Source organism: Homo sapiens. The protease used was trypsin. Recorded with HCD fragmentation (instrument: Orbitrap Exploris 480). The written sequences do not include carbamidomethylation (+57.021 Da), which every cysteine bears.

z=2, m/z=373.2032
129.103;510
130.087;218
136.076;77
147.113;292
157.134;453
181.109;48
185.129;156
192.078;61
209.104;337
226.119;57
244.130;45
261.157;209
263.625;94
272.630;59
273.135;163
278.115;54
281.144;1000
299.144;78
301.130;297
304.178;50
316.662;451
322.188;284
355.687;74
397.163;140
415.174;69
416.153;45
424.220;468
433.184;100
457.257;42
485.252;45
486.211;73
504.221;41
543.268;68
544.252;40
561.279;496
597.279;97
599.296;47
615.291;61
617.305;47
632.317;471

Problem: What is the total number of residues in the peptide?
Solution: Number of residues: 7.

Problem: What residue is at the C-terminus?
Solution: It is lysine (K).

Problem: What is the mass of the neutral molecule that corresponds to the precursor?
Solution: 744.392 Da, i.e. (m/z − 1.00728) × 2.

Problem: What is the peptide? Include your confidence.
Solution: LFHSGGK
Match confidence: 0.95

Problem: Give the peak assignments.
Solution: {"129.10": "y1-H2O", "632.32": "y6", "316.66": "y6²⁺", "147.11": "y1", "130.09": "y1-NH3", "615.29": "y6-NH3", "599.30": "b6", "244.13": "y3-NH3", "485.25": "b4", "457.26": "a4"}

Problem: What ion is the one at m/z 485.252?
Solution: mz=485.252; ion=b4; description=the first 4 residues (LFHS), charge 1+